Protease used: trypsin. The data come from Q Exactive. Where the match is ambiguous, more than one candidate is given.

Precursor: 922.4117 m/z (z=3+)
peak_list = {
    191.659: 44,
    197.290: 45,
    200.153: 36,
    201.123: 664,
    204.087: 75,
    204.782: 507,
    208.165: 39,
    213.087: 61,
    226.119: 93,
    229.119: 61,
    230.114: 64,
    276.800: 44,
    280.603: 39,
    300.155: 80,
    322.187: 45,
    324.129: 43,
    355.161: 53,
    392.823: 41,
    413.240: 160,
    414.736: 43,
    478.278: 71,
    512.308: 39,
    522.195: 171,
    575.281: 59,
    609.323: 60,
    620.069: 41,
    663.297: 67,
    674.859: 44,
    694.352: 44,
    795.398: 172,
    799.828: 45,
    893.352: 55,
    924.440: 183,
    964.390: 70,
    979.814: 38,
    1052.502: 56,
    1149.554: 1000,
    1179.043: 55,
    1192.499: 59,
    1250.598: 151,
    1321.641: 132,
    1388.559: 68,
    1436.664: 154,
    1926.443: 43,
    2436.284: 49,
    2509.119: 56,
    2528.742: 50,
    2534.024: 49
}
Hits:
1) DLPDGHDGWQAHDATPQETSEGVFR | 0.99
Formula: C118H169N35O43 | Calculated monoisotopic mass: 2764.2113 Da | Precursor mass error: +0.7 ppm | Explained intensity: 62% | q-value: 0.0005 | Termini: one end was not made by the enzyme
Annotated peaks: a2 201.123, PD internal 213.087, PQ internal 226.119, b2 229.119, y2 322.187, AHD internal 324.129, PQE internal 355.161, y4 478.278, PDGHD internal 522.195, y10(2+) 575.281, y6 694.352, y7 795.398, b15-H2O(2+) 799.828, y8 924.440, y9 1052.502, y10 1149.554, b11 1192.499, y11 1250.598, y12 1321.641, y13 1436.664